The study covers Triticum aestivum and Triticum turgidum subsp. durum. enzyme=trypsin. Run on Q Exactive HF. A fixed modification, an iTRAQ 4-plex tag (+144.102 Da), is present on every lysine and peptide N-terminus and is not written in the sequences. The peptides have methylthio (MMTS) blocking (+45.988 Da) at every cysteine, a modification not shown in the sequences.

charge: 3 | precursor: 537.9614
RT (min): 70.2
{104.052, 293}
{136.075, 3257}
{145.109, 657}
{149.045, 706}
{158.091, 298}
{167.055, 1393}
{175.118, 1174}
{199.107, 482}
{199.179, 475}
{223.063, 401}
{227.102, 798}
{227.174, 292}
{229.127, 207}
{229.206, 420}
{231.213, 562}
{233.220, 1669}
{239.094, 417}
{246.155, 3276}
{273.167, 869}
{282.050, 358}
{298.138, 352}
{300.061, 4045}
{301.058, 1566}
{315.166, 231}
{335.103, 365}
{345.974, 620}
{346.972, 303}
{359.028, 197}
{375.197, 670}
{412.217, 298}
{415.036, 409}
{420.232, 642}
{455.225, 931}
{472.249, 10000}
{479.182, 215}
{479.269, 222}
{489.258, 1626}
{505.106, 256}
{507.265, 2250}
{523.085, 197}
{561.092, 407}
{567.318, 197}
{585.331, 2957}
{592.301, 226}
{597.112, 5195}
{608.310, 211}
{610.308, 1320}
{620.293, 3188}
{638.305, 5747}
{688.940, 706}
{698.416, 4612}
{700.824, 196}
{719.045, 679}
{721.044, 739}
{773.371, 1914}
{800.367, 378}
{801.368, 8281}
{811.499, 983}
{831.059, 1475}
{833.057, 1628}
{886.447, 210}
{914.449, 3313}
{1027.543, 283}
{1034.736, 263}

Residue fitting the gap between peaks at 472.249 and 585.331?
Gap 113.082: leucine or isoleucine (L/I), residue mass 113.084.

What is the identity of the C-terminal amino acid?
That is arginine (R).

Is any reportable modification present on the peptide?
No, nothing to report.

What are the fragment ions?
104.052,Imm-M
136.075,Imm-Y
145.109,tag ion
158.091,y1-NH3
175.118,y1
199.107,int(PE-CO)
199.179,int(IL-CO)
227.102,int(PE)
227.174,int(IL)
229.127,y2-NH3
246.155,y2
273.167,b1
298.138,int(PEA)
375.197,y3
420.232,b2
455.225,y4-NH3
472.249,y4
479.269,a3
489.258,b3-H2O
507.265,b3
567.318,y5-H2O
585.331,y5
610.308,a4
620.293,b4-H2O
638.305,b4
698.416,y6
773.371,a5
801.368,b5
811.499,y7
914.449,b6
1027.543,b7

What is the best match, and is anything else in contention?
QFSMYILLPEAR
Conf.: 95%

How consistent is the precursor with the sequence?
The calculated m/z is 537.9610, so the error is +0.7 ppm.